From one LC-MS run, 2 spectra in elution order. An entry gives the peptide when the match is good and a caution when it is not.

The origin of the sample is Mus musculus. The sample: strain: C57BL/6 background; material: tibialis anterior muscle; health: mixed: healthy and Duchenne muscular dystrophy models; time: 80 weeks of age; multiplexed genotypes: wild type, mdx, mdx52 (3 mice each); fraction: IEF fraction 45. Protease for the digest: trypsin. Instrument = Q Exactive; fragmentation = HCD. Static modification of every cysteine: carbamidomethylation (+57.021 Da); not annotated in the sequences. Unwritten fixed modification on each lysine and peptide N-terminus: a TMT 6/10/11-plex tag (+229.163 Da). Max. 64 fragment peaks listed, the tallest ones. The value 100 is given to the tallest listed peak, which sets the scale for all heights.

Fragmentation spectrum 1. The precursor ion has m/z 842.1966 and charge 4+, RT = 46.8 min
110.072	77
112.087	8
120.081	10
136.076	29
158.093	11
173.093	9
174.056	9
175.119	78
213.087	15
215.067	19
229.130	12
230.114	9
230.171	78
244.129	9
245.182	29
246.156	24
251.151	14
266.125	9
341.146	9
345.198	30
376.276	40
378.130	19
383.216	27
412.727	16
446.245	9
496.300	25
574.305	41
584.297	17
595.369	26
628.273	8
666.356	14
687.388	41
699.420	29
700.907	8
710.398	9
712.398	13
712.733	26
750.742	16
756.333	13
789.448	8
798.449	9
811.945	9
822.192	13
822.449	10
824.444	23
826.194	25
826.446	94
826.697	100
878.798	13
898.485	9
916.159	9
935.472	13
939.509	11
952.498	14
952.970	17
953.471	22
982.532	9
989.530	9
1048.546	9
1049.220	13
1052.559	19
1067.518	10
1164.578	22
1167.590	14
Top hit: DTQLHLDDALRGQDD[-18.0106]LKEQLAM[+15.9949]VER 20%; alternatively DTQLHLDDALRGQD[-18.0106]DLKEQLAM[+15.9949]VER 20%
Marked peaks for the first candidate: Imm-H at 110.072, Imm-R-NH3 at 112.087, y1-NH3 at 158.093, y1 at 175.119, intact tag at 230.171, b1 at 345.198, b5^2 at 412.727, b2 at 446.245, b3 at 574.305, b8^2 at 584.297, b4 at 687.388, y7-CH4SO at 798.449, b5 at 824.444, precursor-CH4SO^4 at 826.194, precursor-CH4SO^4 isotope at 826.446, precursor-CH4SO^4 2nd isotope at 826.697, b21^3 at 939.509, b15^2 at 952.970, b15^2 isotope at 953.471, b7 at 1052.559, b8 at 1167.590

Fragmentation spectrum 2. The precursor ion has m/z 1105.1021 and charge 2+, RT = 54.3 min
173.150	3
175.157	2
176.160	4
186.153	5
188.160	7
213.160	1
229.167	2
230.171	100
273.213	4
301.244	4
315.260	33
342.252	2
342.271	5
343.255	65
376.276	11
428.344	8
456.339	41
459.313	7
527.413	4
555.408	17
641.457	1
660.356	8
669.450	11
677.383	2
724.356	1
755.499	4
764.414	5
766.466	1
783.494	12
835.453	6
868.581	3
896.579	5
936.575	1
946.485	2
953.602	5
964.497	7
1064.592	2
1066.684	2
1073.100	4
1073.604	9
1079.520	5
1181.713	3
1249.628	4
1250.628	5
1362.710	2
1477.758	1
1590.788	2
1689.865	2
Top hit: IIVNNLGIDEASW[+31.9898]M[+15.9949]K 90%
Chemical formula: C92[13C]8H163N21[15N]2O30S | Mass error: +1.4 ppm | Explained intensity: 86% | From protein: Ryanodine receptor 1 (Ryr1, E9PZQ0) | Position in protein: 3323-3337 | Protein's organism: Mus musculus | Residues the ladder does not order: E10-M14
Marked peaks: IV internal at 213.160, intact tag at 230.171, a1 at 315.260, b1 at 343.255, y1 at 376.276, a2 at 428.344, b2 at 456.339, y2-CH4SO at 459.313, a3 at 527.413, b3 at 555.408, a4 at 641.457, b4 at 669.450, y3-CH4SO at 677.383, y3-NH3 at 724.356, a5 at 755.499, y4-CH4SO at 764.414, b5-NH3 at 766.466, b5 at 783.494, y5-CH4SO at 835.453, a6 at 868.581, b6 at 896.579, b7-NH3 at 936.575, b7 at 953.602, y6-CH4SO at 964.497, b8 at 1066.684, precursor-CH4SO^2 at 1073.100, y7-CH4SO at 1079.520, b9 at 1181.713, y9-CH4SO at 1249.628, y9-CH4SO isotope at 1250.628, y10-CH4SO at 1362.710, y13-CH4SO at 1689.865